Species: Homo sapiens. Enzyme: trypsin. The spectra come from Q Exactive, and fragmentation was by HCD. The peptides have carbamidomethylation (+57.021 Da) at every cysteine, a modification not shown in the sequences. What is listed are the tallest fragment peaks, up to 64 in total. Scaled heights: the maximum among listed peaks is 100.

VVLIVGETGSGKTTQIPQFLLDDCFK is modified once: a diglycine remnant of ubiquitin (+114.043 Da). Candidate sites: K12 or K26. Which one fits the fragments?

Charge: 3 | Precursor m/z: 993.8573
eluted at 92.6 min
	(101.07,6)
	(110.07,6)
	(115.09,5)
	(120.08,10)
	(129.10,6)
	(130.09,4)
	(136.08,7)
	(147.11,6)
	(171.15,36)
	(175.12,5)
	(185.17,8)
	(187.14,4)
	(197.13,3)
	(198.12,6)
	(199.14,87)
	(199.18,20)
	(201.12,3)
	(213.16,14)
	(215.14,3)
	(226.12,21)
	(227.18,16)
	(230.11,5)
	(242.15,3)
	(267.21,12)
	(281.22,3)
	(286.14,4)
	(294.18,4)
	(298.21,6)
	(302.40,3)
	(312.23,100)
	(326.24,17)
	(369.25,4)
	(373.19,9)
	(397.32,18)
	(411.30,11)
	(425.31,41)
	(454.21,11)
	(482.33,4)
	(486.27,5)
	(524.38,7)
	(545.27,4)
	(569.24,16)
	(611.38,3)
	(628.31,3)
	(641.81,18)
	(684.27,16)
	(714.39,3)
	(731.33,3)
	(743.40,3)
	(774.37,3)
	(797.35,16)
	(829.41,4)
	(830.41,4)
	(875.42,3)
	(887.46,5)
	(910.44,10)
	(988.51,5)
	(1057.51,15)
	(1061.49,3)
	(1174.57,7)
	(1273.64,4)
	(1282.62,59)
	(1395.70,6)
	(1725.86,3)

ion(s): y4 at 569.24, y10 2+ at 641.81 and y10 at 1282.62 | fits: K12 | does not fit: K26. With the modification at K12, the peptide reads VVLIVGETGSGK[GG]TTQIPQFLLDDCFK.

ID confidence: 99%
Matched peaks:
101.07	immonium Q
120.08	immonium F
129.10	y1-H2O
130.09	y1-NH3
147.11	y1
171.15	a2
185.17	int VL-CO
198.12	int PQ-CO
199.14	b2
199.18	int LI-CO
213.16	int VL
226.12	int PQ
227.18	int LI
230.11	int TQ
242.15	int QI
286.14	int VGE
294.18	y2
312.23	b3
326.24	int VLI
373.19	int PQF
397.32	a4
425.31	b4
454.21	y3
486.27	int IPQF
524.38	b5
569.24	y4
641.81	y10 2+
684.27	y5
714.39	int PQFLLD
797.35	y6
910.44	y7
1057.51	y8
1282.62	y10
1395.70	y11
1725.86	y14